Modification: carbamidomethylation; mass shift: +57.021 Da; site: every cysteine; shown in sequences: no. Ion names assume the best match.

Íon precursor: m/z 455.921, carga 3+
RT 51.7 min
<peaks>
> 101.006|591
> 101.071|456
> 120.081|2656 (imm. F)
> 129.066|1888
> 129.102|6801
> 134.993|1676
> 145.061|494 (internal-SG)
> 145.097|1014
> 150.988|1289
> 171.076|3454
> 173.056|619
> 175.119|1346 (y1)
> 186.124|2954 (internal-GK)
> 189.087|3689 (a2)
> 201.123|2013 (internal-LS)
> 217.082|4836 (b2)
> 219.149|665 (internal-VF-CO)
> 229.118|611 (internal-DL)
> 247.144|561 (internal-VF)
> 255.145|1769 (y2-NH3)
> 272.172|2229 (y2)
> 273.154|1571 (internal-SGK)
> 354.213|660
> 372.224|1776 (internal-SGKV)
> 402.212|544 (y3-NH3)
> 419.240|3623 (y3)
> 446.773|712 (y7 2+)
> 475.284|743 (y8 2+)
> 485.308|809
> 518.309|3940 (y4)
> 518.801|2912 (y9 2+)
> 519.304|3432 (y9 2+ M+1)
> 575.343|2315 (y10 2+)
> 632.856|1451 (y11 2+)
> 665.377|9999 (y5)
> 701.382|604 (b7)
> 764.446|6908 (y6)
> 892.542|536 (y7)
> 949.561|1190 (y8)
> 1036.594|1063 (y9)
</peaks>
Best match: TDLSGKVFVFPR (prob. 0.99)
PTMs: none
Formula: C64H100N16O17
Theoretical neutral mass: 1364.7452 Da
Explained intensity: 78%
Backbone bonds with an ion: 11 of 11
From protein: Serum amyloid P-component (APCS, P02743)
Location: 21-32
Species: Homo sapiens
Precursor neutral mass: 1364.741 Da
Residues the ladder does not order: none

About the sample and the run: This sample is of Homo sapiens origin. The sample: run type: fraction series; material: ureter tissue; clinical group: healthy; extract: whole tissue protein extract, OFFGel isoelectric focusing prefractionation, tryptic digest; method: Q Exactive, 120 min reversed-phase gradient, DDA; fraction: OFFGel fraction 2. Fragmentation | HCD.